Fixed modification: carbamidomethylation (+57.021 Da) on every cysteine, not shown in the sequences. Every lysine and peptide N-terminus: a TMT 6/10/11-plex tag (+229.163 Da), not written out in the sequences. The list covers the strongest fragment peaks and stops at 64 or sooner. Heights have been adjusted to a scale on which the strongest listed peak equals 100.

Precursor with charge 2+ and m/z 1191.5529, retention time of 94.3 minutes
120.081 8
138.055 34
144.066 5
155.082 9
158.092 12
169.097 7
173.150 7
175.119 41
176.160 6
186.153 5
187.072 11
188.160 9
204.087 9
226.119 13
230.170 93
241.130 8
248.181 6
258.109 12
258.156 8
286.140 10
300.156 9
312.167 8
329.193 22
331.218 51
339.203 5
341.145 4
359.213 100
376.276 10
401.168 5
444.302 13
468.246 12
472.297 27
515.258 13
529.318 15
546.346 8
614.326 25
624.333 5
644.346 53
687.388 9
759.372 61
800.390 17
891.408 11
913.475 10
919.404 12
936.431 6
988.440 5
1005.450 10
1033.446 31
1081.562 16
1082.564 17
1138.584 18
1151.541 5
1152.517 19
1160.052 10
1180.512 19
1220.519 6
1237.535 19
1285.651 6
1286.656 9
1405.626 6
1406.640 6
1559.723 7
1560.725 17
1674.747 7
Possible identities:
- ELGDDCNFGPALGEVGEAM[Oxidation]R (confidence 0.99)
PTMs: oxidation on M19
Error: +3.4 ppm
Share of listed intensity explained: 83%
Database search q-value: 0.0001
Source protein: Endophilin-A1 (Sh3gl2, Q62420)
Protein's organism: Mus musculus
Observed mass: 2381.091 Da
Stretches of unproven order: P10-A11, L12-M19
Interpreted peaks: 175.119 = y1, 359.213 = b1, 472.297 = b2, 529.318 = b3, 644.346 = b4, 759.372 = b5, 919.404 = b6, 1033.446 = b7, 1180.512 = b8, 1237.535 = b9, 1405.626 = b11, 158.092 = y1-NH3, 258.156 = y2-CH4SO, 329.193 = y3-CH4SO, 515.258 = y5-CH4SO, 614.326 = y6-CH4SO, 800.390 = y8-CH4SO, 913.475 = y9-CH4SO, 1081.562 = y11-CH4SO, 1138.584 = y12-CH4SO, 1285.651 = y13-CH4SO, 1559.723 = y15-CH4SO, 1674.747 = y16-CH4SO, 1220.519 = b9-NH3, 331.218 = a1, 444.302 = a2, 891.408 = a6, 1005.450 = a7, 1152.517 = a8, 155.082 = GP internal, 169.097 = PA internal, 187.072 = GE internal, 226.119 = GPA internal, 258.109 = GEA internal, 286.140 = LGD internal, 300.156 = LGE internal, 339.203 = GPAL internal, 401.168 = LGDD internal, 468.246 = PALGE internal, 120.081 = immonium F, 230.170 = whole tag, 1082.564 = y11-CH4SO M+1, 1286.656 = y13-CH4SO M+1, 1406.640 = b11 M+1

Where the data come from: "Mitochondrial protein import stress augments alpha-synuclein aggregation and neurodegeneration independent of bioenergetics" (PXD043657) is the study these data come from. The sample was taken from Mus musculus. Conditions of this sample: material: spinal cord, Triton X-100 insoluble fraction; extract: 0.5% Triton X-100 insoluble fraction. Enzymatic digestion was performed using trypsin. Acquired on Orbitrap Fusion Lumos.